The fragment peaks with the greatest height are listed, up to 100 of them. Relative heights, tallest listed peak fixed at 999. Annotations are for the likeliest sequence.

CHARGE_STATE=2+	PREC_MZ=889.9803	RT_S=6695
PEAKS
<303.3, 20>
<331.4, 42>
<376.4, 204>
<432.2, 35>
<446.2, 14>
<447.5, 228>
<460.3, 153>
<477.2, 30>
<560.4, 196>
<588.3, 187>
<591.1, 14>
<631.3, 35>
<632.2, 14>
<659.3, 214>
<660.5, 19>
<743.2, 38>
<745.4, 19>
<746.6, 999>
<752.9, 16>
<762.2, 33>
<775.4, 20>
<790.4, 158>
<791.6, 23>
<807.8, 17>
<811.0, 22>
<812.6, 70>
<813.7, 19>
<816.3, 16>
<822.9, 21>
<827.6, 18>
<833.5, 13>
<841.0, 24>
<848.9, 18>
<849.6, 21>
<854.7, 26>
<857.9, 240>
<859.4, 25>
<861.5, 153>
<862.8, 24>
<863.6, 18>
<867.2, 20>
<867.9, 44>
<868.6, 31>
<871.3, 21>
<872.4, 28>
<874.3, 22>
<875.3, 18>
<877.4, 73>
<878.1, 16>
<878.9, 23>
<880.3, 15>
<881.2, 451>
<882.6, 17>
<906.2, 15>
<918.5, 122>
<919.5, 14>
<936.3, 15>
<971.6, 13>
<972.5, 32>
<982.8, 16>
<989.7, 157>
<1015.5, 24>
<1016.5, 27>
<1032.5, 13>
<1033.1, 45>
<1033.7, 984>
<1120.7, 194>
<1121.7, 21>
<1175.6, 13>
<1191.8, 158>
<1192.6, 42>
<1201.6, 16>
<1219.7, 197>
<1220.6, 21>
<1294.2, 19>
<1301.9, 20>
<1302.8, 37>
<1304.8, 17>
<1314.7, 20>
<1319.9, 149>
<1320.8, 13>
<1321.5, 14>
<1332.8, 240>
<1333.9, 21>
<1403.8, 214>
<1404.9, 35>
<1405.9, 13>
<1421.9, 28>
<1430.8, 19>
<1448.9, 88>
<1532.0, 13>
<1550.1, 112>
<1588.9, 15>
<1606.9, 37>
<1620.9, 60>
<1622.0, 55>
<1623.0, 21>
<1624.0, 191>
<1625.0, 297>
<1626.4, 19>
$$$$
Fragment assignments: 376.4 (y1); 447.5 (y2); 746.6 (y4); 861.5 (y5); 989.7 (y6); 1120.7 (y7); 1191.8 (y8); 1319.9 (y9); 1448.9 (y10); 331.4 (b1); 460.3 (b2); 588.3 (b3); 659.3 (b4); 790.4 (b5); 918.5 (b6); 1033.7 (b7); 1219.7 (b8); 1332.8 (b9); 1403.8 (b10); 972.5 (y6-NH3); 1301.9 (y9-H2O); 1302.8 (y9-NH3); 1015.5 (b7-H2O); 1016.5 (b7-NH3); 432.2 (a2); 631.3 (a4); 560.4 (y3 or a3); 881.2 (p-H2O++); 919.5 (b6 M+1); 1121.7 (y7 M+1); 1192.6 (y8 M+1); 1220.6 (b8 M+1); 1320.8 (y9 M+1); 1333.9 (b9 M+1); 1404.9 (b10 M+1)
First choice: [TMT6plex]-TEQAMQDWLAK[TMT6plex], probability 99%
PTMs: a TMT 6/10/11-plex tag on the N-terminus and a TMT 6/10/11-plex tag on K11
Chemical formula: C73[13C]8H129N17[15N]2O23S
Calculated monoisotopic mass: 1777.9439 Da
Precursor error: +1.2 ppm
Intensity explained: 72%
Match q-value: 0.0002
Protein match: Sde2 N-terminal ubiquitin domain-containing protein (PAPYR_97, A0ABQ8UZV0)
Protein positions: 118-128
Precursor neutral mass: 1777.946 Da

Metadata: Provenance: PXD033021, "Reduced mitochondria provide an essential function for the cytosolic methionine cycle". Derived from Paratrimastix pyriformis. Sample details: material: cells; tmt channels: differential centrifugation subcellular fractions (LOPIT). The peptides result from digestion with trypsin. Instrument used: Orbitrap Fusion. Fragmentation used: CID. Expect fragment mass errors of up to 0.5 m/z.